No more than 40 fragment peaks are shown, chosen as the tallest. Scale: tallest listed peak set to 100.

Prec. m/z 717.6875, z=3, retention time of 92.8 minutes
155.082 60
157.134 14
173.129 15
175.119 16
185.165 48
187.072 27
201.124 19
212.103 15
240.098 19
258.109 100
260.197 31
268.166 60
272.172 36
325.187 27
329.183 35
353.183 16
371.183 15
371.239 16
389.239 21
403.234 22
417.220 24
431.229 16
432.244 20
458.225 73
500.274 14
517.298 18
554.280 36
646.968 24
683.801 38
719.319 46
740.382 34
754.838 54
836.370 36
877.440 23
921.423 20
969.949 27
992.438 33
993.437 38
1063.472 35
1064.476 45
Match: unassigned

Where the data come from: The study covers Caenorhabditis elegans and Homo sapiens. The digesting enzyme was trypsin. Setup: Q Exactive HF, HCD.